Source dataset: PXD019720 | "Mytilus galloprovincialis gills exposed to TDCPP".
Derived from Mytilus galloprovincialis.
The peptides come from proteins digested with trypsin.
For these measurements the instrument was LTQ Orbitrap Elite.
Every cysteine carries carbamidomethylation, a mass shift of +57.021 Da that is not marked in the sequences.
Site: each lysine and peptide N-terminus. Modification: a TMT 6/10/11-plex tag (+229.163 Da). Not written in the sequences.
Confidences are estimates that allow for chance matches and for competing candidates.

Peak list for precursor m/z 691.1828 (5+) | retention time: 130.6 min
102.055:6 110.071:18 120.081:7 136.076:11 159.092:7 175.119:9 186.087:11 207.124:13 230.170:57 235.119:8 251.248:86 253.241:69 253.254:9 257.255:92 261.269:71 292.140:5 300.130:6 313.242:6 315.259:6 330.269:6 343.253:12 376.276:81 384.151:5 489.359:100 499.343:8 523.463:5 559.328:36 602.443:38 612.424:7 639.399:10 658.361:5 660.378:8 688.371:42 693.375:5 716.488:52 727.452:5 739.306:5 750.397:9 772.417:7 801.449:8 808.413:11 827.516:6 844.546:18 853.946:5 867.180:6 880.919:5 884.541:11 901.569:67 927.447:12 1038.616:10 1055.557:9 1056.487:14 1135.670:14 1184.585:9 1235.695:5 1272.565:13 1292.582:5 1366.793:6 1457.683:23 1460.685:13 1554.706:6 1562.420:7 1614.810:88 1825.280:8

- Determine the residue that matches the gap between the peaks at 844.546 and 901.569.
  A gap of 57.023 fits glycine (G), residue mass 57.021.

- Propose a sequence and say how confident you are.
  LTDEIRDEIANDPM[+15.9949]KTPHGQNLLK - 99%

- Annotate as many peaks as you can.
  imm E at 102.055, imm H at 110.071, AN internal at 186.087, PH-CO internal at 207.124, cleaved tag at 230.170, PH internal at 235.119, PHG internal at 292.140, GQN internal at 300.130, a1 at 315.259, b1 at 343.253, y1 at 376.276, y2 at 489.359, b3 at 559.328, y3 at 602.443, a4 at 660.378, b4 at 688.371, b10^2 at 693.375, y4 at 716.488, b11^2 at 750.397, b5 at 801.449, y5-NH3 at 827.516, y5 at 844.546, y6-NH3 at 884.541, y6 at 901.569, y7 at 1038.616, b7-NH3 at 1055.557, y8 at 1135.670, b8-NH3 at 1184.585, b12 at 1614.810

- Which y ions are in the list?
  y1, y2, y3, y4, y5, y6, y7 and y8.

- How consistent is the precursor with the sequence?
  The theoretical value, m/z 691.1823, yields a relative error of +0.8 ppm.